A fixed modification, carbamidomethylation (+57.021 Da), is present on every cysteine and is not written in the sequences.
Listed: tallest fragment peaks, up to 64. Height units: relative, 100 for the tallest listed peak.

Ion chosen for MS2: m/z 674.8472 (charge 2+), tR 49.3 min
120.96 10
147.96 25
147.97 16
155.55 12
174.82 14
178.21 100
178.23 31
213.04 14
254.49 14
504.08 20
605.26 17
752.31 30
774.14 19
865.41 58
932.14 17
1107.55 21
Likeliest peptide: VAAK(+114.04)LFDEEGR
Conf.: very likely
Mods: a diglycine remnant of ubiquitin on K4
Molecular formula: C58H93N17O20
Precursor mass error: +1.2 ppm
Share of listed intensity explained: 30%
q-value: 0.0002
Protein: Ubinuclein-2 (UBN2, Q6ZU65)
Protein positions: 465-475
Taxon: Homo sapiens
Precursor neutral mass: 1347.680 Da
Order taken from the database: V1-A3, D7-R11
Peaks accounted for: {"605.26": "y5", "752.31": "y6", "865.41": "y7", "1107.55": "y8"}

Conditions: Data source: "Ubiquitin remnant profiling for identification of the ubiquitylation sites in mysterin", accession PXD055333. The sample was obtained from Homo sapiens. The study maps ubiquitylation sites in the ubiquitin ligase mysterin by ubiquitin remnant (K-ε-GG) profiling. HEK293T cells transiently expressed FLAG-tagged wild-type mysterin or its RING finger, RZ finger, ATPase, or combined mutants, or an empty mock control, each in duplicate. Sample details: strain: HEK293T; material: cells; genotype: mysterin RZ finger mutant (H4509A) overexpression; extract: K-ε-GG ubiquitin remnant peptide enrichment. The proteins had been digested by trypsin. Instrument: Orbitrap Fusion Lumos, HCD.